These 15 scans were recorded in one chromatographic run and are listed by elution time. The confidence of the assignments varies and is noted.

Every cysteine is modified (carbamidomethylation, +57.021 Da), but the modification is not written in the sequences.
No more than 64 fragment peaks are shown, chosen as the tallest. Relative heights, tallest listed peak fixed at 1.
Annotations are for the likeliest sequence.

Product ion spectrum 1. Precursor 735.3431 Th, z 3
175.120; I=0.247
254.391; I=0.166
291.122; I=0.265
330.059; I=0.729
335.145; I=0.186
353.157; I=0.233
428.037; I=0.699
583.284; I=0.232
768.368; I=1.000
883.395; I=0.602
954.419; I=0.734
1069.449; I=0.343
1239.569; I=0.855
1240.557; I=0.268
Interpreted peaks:
175.120  y1
583.284  y5
768.368  y7
883.395  y8
954.419  y9
1069.449  y10
1239.569  y12
353.157  b3
335.145  b3-18
Sequences that fit:
#1 NTHFQTVHGLDADGQYSSAR (probable)

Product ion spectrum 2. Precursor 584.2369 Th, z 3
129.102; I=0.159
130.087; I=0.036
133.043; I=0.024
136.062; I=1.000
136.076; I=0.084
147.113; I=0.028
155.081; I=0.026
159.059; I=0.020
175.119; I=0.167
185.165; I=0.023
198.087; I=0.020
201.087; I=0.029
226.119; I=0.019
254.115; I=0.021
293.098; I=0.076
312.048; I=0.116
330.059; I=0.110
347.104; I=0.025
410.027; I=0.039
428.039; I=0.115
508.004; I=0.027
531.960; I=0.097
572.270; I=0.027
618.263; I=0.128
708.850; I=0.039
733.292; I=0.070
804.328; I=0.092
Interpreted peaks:
175.119  y1
618.263  y4
733.292  y5
804.328  y6
254.115  b3-17
347.104  internal-ACD
133.043  imm C(cam)
136.076  imm Y
Sequences that fit:
#1 QAACDALGCADTY[Phospho]VR (probable)
#2 QAACDALGCADT[Phospho]YVR (outside chance)
The peaks do not settle the modification site.

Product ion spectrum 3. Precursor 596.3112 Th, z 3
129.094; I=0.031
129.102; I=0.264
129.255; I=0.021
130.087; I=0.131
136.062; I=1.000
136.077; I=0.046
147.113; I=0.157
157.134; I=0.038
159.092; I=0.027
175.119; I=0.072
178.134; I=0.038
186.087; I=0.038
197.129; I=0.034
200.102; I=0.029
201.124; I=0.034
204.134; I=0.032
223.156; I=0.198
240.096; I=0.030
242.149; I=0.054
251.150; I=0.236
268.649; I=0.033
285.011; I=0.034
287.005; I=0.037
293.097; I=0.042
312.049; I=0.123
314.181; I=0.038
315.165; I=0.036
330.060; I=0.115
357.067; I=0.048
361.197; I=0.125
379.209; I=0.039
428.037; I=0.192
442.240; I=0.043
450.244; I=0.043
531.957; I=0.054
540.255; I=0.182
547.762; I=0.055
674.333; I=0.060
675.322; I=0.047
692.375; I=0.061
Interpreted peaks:
147.113  y1
204.134  y2
251.150  b2
379.209  b3
450.244  b4
692.375  b6
129.102  y1-18
130.087  y1-17
314.181  y3-18
315.165  y3-17
442.240  y4-18
361.197  b3-18
223.156  a2
Sequences that fit:
#1 HLQALEEAANHLQQGK (probable)

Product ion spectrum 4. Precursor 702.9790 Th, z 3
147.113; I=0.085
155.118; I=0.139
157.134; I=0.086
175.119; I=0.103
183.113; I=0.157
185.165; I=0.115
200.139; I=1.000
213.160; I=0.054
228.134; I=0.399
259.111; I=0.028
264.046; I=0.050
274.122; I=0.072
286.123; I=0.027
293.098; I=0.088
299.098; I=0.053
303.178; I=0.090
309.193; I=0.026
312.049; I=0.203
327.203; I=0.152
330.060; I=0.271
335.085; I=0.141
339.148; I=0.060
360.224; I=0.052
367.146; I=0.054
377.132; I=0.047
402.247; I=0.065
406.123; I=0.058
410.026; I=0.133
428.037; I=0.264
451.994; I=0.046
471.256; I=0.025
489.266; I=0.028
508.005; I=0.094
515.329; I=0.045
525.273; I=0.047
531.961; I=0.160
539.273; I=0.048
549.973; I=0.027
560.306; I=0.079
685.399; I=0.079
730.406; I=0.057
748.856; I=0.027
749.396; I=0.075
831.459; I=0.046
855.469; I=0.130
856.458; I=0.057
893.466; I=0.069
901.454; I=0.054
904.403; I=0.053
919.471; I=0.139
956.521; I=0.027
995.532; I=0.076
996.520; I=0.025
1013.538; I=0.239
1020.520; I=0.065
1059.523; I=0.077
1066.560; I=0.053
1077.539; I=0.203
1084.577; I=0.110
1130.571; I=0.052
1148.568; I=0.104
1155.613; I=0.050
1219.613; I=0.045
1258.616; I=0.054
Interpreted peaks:
175.119  y1
303.178  y2
402.247  y3
515.329  y4
749.396  y6
228.134  b2
327.203  b3
685.399  y6-64
919.471  y8-98
309.193  b3-18
200.139  a2
Sequences that fit:
#1 NIVLCCAAGMS[Phospho]TSM[Oxidation]LVQR (uncertain)
#2 NIVLCCAAGMST[Phospho]SM[Oxidation]LVQR (uncertain)
The peaks do not settle the modification site.

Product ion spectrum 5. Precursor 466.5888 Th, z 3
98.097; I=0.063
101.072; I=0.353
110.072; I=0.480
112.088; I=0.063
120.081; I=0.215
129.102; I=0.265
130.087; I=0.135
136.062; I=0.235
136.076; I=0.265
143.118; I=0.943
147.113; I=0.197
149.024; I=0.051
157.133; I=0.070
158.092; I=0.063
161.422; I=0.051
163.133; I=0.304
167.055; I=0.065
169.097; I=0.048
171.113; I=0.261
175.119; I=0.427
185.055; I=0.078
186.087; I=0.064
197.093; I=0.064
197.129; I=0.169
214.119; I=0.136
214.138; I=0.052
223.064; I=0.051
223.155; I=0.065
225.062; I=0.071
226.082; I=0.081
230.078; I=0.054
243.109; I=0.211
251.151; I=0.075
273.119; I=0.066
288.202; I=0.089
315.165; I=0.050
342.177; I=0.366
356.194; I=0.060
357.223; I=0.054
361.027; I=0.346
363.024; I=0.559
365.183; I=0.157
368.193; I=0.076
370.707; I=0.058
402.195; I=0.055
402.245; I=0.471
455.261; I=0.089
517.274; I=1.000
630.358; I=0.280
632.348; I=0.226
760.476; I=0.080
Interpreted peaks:
175.119  y1
288.202  y2
402.245  y3
517.274  y4
630.358  y5
214.119  b2
342.177  b3
455.261  b4
158.092  y1-17
370.707  y6-18^2+
197.093  b2-17
356.194  internal-NQL
101.072  imm Q
112.088  imm R-17
Sequences that fit:
#1 VNQLANQIDNLR (secure)

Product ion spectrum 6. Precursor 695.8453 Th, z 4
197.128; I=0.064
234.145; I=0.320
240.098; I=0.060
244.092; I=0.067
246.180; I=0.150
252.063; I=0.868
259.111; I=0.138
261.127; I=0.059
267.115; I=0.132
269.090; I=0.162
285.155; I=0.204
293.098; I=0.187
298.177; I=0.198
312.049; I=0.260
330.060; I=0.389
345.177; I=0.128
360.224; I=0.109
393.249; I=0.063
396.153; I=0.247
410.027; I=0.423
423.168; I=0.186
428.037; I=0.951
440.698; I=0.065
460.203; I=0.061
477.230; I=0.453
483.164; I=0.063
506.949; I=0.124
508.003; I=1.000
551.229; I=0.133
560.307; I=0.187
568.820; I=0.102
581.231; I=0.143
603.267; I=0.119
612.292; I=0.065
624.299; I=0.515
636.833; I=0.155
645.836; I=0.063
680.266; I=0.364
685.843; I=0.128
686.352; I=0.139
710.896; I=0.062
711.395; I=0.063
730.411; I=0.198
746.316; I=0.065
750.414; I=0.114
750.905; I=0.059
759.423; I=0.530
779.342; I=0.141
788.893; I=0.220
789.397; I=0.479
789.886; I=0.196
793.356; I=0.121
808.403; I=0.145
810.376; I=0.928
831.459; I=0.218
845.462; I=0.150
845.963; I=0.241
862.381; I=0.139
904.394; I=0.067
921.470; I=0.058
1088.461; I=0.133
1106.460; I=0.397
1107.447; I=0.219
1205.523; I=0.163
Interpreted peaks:
246.180  y2
393.249  y3
197.128  y3^2+
808.403  y14^2+
423.168  b3
551.229  b4
680.266  b5
779.342  b6
568.820  y10-98^2+
710.896  y13-98^2+
759.423  y14-98^2+
845.462  y16-98^2+
862.381  b7-18
267.115  a2
711.395  y13-98^2+ M+1
845.963  y16-98^2+ M+1
Sequences that fit:
#1 M[Oxidation]FQQEVTITAPNGLHT[Phospho]RPAAQFVK (probable)

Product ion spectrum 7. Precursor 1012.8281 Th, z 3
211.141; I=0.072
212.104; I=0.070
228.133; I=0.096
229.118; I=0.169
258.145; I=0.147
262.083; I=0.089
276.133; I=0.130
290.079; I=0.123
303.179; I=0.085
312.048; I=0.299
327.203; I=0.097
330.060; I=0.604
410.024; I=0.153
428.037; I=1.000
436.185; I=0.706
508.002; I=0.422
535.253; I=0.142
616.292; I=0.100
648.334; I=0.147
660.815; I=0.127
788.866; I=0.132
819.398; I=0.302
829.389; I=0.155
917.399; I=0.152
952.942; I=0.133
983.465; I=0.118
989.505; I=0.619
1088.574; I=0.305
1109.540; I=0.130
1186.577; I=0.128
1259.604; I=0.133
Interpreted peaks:
436.185  y3
535.253  y4
648.334  y5
819.398  y7
989.505  y9
1088.574  y10
229.118  b2
788.866  b13^2+
1109.540  b20^2+
258.145  y2-18
228.133  internal-LN
262.083  internal-CE-28
276.133  internal-FQ
290.079  internal-CE
327.203  internal-NLV
Sequences that fit:
#1 EVFQDLNHHGVYHSGEVVGLGNLVCEK (probable)

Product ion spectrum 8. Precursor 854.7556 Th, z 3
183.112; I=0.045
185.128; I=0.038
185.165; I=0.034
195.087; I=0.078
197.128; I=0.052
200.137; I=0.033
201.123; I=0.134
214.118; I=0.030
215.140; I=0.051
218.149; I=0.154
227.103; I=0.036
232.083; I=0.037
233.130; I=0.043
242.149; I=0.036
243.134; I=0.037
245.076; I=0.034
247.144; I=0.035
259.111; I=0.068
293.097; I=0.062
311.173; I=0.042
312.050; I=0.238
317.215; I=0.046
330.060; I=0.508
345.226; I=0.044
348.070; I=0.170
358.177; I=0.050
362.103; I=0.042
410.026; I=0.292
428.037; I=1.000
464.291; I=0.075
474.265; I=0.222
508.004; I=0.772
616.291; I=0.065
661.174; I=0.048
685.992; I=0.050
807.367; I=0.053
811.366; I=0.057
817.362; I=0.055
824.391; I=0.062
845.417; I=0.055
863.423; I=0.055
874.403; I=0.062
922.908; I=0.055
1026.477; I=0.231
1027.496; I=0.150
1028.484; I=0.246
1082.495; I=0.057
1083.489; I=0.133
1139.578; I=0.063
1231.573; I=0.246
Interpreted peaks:
218.149  y2
317.215  y3
464.291  y4
1082.495  y9
863.423  b8
1026.477  b9
1139.578  b10
201.123  y2-17
845.417  b8-18
Sequences that fit:
#1 TKIEGNYGYILEVNCQTDFVAK (probable)

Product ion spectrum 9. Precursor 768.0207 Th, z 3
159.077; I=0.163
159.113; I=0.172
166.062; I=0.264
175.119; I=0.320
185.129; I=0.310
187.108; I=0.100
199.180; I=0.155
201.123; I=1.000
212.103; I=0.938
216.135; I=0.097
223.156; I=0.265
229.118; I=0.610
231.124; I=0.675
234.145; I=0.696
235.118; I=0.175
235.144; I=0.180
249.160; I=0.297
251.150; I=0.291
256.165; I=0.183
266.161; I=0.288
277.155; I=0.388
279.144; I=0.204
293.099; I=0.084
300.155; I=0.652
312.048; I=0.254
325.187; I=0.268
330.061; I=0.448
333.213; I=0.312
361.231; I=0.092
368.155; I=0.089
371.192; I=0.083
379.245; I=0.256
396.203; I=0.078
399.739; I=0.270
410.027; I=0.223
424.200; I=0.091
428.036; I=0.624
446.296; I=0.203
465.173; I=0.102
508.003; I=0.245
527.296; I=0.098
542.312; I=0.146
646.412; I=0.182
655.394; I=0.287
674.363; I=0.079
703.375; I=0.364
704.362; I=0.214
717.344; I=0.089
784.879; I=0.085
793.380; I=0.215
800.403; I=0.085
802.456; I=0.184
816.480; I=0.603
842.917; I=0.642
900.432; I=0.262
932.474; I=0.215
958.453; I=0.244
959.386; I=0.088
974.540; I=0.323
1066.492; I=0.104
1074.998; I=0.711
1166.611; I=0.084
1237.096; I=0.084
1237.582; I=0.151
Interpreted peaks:
234.145  y2
333.213  y3
446.296  y4
646.412  y6
266.161  b2
379.245  b3
542.312  b4
655.394  b5
802.456  b6
216.135  y2-18
816.480  y8-98
361.231  b3-18
Sequences that fit:
#1 KHIYLFCS[Phospho]AGMS[Phospho]TSLLVSK (favoured)
#2 KHIYLFCS[Phospho]AGMST[Phospho]SLLVSK (outside chance)
The peaks do not settle the modification site.

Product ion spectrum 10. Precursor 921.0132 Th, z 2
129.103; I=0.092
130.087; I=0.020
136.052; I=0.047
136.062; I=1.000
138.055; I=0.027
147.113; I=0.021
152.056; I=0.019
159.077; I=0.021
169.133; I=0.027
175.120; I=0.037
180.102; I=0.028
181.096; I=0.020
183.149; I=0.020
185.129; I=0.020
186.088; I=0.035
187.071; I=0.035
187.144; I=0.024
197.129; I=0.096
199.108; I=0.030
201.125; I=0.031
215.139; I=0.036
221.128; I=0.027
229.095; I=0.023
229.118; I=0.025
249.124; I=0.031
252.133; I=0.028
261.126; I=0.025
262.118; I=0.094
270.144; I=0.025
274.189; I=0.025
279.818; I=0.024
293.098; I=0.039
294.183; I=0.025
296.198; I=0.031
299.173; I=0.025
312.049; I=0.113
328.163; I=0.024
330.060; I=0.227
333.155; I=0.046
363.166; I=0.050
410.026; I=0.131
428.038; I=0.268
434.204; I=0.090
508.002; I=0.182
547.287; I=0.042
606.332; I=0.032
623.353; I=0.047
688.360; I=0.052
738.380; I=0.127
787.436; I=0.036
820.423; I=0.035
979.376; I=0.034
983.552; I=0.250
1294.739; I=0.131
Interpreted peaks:
147.113  y1
688.360  y6
787.436  y7
983.552  y9
1294.739  y12
215.139  b2
547.287  b5
129.103  y1-18
130.087  y1-17
197.129  b2-18
187.144  a2
Sequences that fit:
#1 ITFNAPTIPVVNNVDVK (probable)

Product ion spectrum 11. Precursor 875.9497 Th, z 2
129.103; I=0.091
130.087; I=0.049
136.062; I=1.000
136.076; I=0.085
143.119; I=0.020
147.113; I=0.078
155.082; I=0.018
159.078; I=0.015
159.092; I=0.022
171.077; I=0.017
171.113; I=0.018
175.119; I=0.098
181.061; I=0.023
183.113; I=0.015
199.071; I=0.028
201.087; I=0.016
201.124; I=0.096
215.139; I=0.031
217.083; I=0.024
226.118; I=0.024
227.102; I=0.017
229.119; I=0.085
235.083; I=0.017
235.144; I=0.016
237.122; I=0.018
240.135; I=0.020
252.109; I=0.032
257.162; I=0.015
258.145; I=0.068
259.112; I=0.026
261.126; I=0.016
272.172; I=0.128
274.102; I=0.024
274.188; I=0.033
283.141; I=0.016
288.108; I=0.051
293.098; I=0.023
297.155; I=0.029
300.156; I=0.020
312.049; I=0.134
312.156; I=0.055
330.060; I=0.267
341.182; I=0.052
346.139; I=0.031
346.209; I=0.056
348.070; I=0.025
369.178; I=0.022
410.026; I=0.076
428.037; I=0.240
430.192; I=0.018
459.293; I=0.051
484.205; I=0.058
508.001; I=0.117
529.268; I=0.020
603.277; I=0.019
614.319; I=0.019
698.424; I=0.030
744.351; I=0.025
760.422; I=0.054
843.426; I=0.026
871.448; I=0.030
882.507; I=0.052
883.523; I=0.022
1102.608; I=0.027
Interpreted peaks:
147.113  y1
346.209  y3
459.293  y4
760.422  y7
1102.608  y10
217.083  b2
274.102  b3
129.103  y1-18
130.087  y1-17
257.162  y2-18
258.145  y2-17
871.448  y8-17
199.071  b2-18
369.178  b4-18
484.205  b5-18
Sequences that fit:
#1 ESGLDFTLQSVDLAQK (probable)

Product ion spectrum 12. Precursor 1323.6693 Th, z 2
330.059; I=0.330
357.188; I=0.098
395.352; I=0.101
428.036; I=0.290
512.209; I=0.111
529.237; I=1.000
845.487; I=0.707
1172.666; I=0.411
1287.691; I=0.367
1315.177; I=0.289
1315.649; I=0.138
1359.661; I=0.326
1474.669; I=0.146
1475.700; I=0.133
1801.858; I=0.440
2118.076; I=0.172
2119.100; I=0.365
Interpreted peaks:
845.487  y9
1172.666  y12
1287.691  y13
357.188  b3
529.237  b5
1359.661  b13
1474.669  b14
1801.858  b17
512.209  b5-17
1315.177  precursor-17^2+
Sequences that fit:
#1 RAEGDGEGFIVIDDLVDTGGTAVAIR (uncertain)

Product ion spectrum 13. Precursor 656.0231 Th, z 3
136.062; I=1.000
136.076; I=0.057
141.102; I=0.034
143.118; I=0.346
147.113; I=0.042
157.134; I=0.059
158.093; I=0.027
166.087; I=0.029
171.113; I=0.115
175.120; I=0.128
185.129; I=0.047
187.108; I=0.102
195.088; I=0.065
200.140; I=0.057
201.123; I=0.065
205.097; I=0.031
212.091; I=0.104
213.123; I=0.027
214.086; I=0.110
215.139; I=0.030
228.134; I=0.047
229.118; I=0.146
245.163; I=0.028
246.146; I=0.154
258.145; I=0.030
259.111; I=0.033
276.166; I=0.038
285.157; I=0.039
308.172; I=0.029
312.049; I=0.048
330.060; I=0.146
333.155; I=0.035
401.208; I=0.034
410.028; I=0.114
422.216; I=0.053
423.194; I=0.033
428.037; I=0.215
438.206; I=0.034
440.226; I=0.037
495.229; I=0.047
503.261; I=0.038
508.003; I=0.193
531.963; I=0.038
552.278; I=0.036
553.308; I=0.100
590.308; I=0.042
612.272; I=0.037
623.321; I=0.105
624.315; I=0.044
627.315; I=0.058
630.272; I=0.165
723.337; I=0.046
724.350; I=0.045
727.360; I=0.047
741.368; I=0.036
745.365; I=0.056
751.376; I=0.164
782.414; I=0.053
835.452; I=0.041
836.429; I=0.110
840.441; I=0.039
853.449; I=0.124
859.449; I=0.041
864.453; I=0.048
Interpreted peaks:
246.146  y2
553.308  y5
782.414  y7
853.449  y8
171.113  b2
228.134  b3
745.365  b9
229.118  y2-17
835.452  y8-18
836.429  y8-17
727.360  b9-18
840.441  b10-18
143.118  a2
200.140  a3
285.157  internal-VGQ
308.172  internal-HGI
333.155  internal-QGF
422.216  internal-HGIN
438.206  internal-ATQH
Sequences that fit:
#1 AVGQGFAGGLAALATQHGINI (probable)

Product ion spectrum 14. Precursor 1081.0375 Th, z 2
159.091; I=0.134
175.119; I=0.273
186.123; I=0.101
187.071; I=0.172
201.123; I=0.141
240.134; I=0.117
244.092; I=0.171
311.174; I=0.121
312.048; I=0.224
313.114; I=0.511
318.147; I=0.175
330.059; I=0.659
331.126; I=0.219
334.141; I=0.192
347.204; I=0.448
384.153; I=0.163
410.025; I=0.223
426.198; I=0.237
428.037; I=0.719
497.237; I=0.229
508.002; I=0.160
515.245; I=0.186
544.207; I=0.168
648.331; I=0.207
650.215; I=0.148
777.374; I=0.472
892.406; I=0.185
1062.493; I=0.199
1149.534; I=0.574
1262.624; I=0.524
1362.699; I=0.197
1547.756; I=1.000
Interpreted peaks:
175.119  y1
347.204  y3
648.331  y6
777.374  y7
892.406  y8
1062.493  y10
1149.534  y11
1262.624  y12
1547.756  y15
187.071  b2
244.092  b3
331.126  b4
515.245  b6
313.114  b4-18
426.198  b5-18
497.237  b6-18
201.123  internal-SI
Sequences that fit:
#1 DAGSIAVGEVISAVDESVDATR (secure)

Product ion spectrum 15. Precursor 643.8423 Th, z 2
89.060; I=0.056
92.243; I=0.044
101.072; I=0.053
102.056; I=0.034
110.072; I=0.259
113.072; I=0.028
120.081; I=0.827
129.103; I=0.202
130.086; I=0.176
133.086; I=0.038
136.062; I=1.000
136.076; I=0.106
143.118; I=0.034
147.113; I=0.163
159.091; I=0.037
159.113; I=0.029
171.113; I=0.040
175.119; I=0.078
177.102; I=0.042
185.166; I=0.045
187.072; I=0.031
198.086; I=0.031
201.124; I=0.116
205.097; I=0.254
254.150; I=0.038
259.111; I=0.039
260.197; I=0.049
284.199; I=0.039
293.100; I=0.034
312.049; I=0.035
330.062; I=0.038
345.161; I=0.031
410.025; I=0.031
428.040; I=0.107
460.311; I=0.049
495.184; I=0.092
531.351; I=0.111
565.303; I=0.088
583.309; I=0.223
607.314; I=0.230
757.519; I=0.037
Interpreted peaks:
147.113  y1
260.197  y2
460.311  y4
531.351  y5
757.519  y7
205.097  b2
129.103  y1-18
130.086  y1-17
177.102  a2
120.081  imm F
Sequences that fit:
#1 FGAS[Phospho]SLLASLLK (uncertain)
#2 FGASS[Phospho]LLASLLK (uncertain)
The peaks do not settle the modification site.

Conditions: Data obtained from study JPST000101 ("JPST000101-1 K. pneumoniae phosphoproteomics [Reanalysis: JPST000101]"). Sample from Klebsiella pneumoniae. Recorded for this sample: extract: phosphopeptide enrichment. Digestion enzyme: trypsin. Instrument | TripleTOF 5600.